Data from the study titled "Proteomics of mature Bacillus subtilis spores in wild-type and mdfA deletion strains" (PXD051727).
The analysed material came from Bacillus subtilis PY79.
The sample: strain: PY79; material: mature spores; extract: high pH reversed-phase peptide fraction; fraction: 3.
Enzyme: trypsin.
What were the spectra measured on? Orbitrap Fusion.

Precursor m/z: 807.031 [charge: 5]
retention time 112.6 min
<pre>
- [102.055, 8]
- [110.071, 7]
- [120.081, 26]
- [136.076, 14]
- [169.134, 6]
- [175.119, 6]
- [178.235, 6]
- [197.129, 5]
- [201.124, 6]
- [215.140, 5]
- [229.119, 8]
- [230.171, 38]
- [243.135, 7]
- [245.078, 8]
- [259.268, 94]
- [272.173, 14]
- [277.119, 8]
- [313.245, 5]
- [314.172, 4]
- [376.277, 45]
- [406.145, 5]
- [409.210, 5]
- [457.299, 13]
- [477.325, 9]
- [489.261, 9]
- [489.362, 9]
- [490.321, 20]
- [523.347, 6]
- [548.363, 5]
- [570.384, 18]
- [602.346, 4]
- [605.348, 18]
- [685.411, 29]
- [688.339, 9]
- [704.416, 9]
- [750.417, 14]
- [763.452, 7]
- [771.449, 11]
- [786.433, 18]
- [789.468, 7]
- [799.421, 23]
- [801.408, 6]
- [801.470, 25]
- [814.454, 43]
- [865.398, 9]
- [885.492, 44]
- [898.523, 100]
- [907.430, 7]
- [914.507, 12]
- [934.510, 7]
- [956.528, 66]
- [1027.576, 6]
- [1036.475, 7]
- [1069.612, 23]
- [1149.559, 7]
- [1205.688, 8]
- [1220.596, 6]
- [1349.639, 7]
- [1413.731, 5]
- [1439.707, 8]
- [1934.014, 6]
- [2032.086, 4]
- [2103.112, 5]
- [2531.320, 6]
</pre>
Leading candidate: [+229.1629]-GGIIDEAALLEALENGHVAGAALDVFEVEPPVDNK[+229.1629]
Chance of being right: 90%
Modified residues: a TMT 6/10/11-plex tag on the N-terminus and a TMT 6/10/11-plex tag on K35
Calculated mass: 4030.1305 Da
Bonds covered: 14 of 34
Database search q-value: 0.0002
Source protein: D-3-phosphoglycerate dehydrogenase (serA, P35136)
Location: 230-264
Protein's organism: Bacillus subtilis
Precursor neutral mass: 4030.119 Da
Order not shown by the fragments: G1-I3, L10-V18, A19-E29
Ions assigned:
102.055 → immonium E
110.071 → immonium H
120.081 → immonium F
169.134 → int. PV-CO
197.129 → int. PV
201.124 → int. ID-CO
215.140 → int. LE-CO
229.119 → int. ID
230.171 → tag ion
243.135 → int. LE
245.078 → int. DE
277.119 → int. FE
314.172 → int. LEA
376.277 → y1
409.210 → int. PPVD
457.299 → b3
490.321 → y2
570.384 → b4
605.348 → y3
685.411 → b5
704.416 → y4
801.470 → y5
814.454 → b6
885.492 → b7
898.523 → y6
956.528 → b8
1069.612 → b9
2032.086 → b18